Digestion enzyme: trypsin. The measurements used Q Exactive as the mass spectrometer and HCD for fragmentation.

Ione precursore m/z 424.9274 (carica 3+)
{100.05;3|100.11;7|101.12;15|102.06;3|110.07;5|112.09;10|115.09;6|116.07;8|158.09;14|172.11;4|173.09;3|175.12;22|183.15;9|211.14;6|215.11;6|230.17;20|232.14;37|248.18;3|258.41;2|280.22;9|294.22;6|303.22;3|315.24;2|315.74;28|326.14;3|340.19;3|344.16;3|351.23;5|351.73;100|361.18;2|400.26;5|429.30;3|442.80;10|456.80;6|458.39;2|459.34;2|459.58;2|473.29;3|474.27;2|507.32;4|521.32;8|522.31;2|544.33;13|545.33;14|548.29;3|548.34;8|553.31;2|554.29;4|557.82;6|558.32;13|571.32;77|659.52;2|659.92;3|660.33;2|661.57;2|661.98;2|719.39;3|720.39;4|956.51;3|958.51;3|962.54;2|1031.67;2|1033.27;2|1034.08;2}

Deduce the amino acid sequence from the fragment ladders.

The neutral mass of the precursor (m/z 424.9274, 3+) is 1271.760 Da.

y series from the C-terminal end, starting value H2O + H+ (19.018):
y1 175.12: +156.10 = R
y2 232.14: +57.02 = G
y3 361.18: +129.04 = E
y4 474.27: +113.09 = L/I
y5 571.32: +97.05 = P
Final y -> MH+: 701.45 = a gap that fits D + K(+229.16), after taking off the terminal +229.16 (order open)

That gives <701.45>PLEGR; these steps do not settle the rest. Any L could be I.

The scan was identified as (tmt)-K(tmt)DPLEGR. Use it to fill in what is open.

701.45 Da is (tmt)-K(tmt)D, whose residues add up to 701.448.
Calculated mass 1271.760 Da; observed 1271.760 Da.

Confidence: 99%
Fragment ions: 175.12 y1; 232.14 y2; 361.18 y3; 474.27 y4; 571.32 y5; 294.22 b1²⁺; 351.73 b2²⁺; 400.26 b3²⁺; 456.80 b4²⁺; 521.32 b5²⁺; 158.09 y1-NH3; 215.11 y2-NH3; 344.16 y3-NH3; 553.31 y5-H2O; 554.29 y5-NH3; 183.15 PL-CO internal; 211.14 PL internal; 340.19 PLE internal; 102.06 immonium E; 112.09 immonium R-NH3; 230.17 tag ion